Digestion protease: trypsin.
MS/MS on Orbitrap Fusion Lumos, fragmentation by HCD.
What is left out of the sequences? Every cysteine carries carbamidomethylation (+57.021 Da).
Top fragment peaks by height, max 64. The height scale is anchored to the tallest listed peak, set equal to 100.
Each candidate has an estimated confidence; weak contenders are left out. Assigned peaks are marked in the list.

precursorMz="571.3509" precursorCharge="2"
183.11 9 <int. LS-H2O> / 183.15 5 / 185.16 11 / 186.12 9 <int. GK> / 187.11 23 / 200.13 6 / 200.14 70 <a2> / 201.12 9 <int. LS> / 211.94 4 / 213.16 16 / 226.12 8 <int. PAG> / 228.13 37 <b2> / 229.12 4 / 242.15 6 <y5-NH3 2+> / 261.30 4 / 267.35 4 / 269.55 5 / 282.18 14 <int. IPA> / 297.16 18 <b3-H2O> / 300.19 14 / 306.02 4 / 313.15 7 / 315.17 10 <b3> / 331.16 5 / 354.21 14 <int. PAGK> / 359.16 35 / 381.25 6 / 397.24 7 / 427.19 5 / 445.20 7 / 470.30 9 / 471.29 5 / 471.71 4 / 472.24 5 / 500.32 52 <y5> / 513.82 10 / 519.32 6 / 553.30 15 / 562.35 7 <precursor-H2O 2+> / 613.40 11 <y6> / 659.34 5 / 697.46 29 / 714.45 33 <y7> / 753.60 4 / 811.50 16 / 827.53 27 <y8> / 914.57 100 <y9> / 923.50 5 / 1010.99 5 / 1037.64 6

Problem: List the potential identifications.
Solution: NLSLTIPAGKK (99%)
Apparently also in the isolation window: DSKNPLALGVK (2+), giving 331.16 b3; 445.20 b4; 697.46 y7; 811.50 y8